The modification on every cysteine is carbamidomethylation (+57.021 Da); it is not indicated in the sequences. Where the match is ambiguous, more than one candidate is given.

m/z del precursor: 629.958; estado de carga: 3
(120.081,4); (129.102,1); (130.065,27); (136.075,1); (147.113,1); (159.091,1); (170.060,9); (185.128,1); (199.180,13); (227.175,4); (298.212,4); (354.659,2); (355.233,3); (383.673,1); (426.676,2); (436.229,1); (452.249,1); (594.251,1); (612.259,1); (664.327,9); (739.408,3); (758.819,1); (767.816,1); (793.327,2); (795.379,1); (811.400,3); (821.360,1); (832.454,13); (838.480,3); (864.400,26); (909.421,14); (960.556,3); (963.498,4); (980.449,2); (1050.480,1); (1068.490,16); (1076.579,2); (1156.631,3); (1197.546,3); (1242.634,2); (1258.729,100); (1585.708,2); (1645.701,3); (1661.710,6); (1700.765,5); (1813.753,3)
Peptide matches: unknown

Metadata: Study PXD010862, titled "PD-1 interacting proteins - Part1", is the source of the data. Biological source: Mus musculus. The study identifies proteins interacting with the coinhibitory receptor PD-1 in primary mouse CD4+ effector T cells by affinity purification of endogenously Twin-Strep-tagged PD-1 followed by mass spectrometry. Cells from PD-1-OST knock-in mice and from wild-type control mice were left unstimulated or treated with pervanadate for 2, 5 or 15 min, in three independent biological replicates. The sample: material: CD4+ effector T cells; extract: Strep-Tactin affinity purification of PD-1 complexes. enzyme=trypsin. Measured on Orbitrap Fusion Lumos. Processing: isotope clusters collapsed and converted to charge 1; other peaks left as measured.